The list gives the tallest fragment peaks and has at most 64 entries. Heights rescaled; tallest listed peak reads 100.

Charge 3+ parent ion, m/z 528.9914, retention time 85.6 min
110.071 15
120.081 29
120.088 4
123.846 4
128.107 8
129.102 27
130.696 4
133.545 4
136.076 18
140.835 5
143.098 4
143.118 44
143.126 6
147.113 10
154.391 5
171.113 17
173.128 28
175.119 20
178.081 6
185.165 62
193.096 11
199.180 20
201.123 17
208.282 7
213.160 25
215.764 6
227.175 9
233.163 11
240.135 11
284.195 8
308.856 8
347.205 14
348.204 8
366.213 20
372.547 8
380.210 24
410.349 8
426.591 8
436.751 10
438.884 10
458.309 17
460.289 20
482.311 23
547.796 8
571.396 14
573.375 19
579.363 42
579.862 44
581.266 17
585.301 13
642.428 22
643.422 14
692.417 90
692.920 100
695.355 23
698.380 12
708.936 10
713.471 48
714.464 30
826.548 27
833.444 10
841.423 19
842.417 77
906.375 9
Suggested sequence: GLEKPPHLAALVLAR
Match confidence: 99%
Runners-up: -
Modified residues: none
Calculated monoisotopic mass: 1583.9511 Da
Precursor mass error: +0.8 ppm
Matched intensity: 30%
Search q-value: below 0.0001
Organism: Mus musculus
Measured neutral mass: 1583.952 Da
Ion assignments:
immonium H 110.071
a2 143.118
b2 171.113
y1 175.119
ALV internal 284.195
PHL internal 348.204
b7²⁺ 380.210
b8²⁺ 436.751
y4 458.309
y9²⁺ 482.311
y5 571.396
y11²⁺ 579.363
y11²⁺ 13C 579.862
y6 642.428
y7 713.471
y8 826.548

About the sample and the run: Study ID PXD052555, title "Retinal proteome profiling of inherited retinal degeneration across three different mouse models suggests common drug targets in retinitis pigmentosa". The sample originates from Mus musculus. Peptides were generated by digestion with trypsin. For these measurements the instrument was Q Exactive and fragmentation was done by HCD.